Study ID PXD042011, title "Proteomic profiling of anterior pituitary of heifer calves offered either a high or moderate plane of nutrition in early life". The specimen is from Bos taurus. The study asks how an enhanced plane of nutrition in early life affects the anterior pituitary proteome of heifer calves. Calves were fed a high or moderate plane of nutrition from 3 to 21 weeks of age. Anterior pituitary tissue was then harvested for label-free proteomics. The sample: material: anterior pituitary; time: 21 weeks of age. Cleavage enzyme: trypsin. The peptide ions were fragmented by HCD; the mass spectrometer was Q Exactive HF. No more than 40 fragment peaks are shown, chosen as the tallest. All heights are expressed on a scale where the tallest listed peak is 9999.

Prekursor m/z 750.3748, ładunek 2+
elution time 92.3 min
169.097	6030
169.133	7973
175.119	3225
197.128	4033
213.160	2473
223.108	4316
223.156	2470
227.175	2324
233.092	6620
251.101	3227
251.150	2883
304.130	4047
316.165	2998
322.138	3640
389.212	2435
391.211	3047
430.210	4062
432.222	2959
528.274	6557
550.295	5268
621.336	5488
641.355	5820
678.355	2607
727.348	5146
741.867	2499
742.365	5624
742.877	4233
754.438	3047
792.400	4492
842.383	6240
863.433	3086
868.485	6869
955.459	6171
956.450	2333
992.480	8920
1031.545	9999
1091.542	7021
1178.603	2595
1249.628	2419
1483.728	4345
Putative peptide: YSAFYNLLHCLR
Probability: 99%
Molecular formula: C70H102N18O17S
Precursor error: -2.7 ppm
Matched intensity: 53%
Precursor neutral mass: 1498.735 Da
Stretches of unproven order: Y1-S2, C10-L11
Fragment ions: 175.12 y1 | 223.11 a2 | 223.16 internal LH-CO | 227.18 internal LL | 233.09 b2-H2O | 251.10 b2 | 251.15 internal LH | 304.13 b3-H2O | 322.14 b3 | 391.21 y3 | 528.27 y4 | 641.36 y5 | 741.87 p-NH3++ | 754.44 y6 | 842.38 b7-NH3 | 868.49 y7 | 955.46 b8-NH3 | 1031.55 y8 | 1091.54 b9-H2O | 1178.60 y9 | 1249.63 y10